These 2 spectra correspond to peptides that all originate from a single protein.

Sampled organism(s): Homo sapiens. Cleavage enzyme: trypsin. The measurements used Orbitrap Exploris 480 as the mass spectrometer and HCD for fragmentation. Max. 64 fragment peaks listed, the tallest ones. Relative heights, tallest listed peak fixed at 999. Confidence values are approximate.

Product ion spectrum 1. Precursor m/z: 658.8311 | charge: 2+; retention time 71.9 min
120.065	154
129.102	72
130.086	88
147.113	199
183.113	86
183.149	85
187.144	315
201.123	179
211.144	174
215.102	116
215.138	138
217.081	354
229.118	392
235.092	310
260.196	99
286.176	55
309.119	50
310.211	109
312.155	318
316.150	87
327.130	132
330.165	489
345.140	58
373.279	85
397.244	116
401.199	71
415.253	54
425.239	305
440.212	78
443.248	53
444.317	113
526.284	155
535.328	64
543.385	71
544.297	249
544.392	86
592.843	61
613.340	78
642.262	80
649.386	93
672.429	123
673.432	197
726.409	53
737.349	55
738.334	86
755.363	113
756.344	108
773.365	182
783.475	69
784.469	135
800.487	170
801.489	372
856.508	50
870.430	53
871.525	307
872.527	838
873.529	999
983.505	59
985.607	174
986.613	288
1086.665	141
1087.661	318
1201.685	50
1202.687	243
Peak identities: 120.065 (y1 +T), 235.092 (y2 +D), 544.297 (y5 +PLV), 345.140 (b3 +ETN), 773.365 (b7), 983.505 (b9 +PL), 217.081 (y2-H2O), 316.150 (y3-H2O), 526.284 (y5-H2O), 726.409 (y7-H2O), 327.130 (b3-H2O), 440.212 (b4-H2O), 755.363 (b7-H2O), 756.344 (b7-NH3), 310.211 (PLV internal), 425.239 (PLVD internal)
Possible sequences:
- ETNLDSLPLVDT 99%

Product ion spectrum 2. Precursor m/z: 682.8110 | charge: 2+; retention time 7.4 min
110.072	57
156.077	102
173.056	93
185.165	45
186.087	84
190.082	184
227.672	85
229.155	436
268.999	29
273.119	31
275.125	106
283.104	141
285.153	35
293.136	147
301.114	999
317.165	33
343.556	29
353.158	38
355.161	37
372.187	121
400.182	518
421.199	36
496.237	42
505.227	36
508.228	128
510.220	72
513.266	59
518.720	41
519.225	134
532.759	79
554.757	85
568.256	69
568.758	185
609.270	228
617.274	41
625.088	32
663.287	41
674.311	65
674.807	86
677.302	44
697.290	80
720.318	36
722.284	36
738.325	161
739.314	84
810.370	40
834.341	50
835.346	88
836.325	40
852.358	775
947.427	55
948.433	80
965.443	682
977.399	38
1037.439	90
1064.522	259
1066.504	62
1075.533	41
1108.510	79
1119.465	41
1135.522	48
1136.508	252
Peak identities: 156.077 (y1 +H), 293.136 (y2 +H), 508.228 (y4 +SQ), 609.270 (y5 +T), 852.358 (y7 +NE), 965.443 (y8 +I), 532.759 (y9²⁺ +V), 173.056 (b2 +DG), 301.114 (b3 +Q), 400.182 (b4 +V), 513.266 (b5 +I), 275.125 (y2-H2O), 834.341 (y7-H2O), 947.427 (y8-H2O), 283.104 (b3-H2O), 496.237 (b5-NH3), 273.119 (a3), 372.187 (a4), 186.087 (GQ internal), 353.158 (SQH internal), 110.072 (imm. H)
Possible sequences:
- DGQVINETSQHH 99%

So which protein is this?
Vimentin (VIM, P08670).

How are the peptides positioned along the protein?
ETNLDSLPLVDT (425-436), DGQVINETSQHH (451-462).

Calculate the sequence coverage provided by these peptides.
The sequence coverage is 24 of 466 residues, equal to 5%.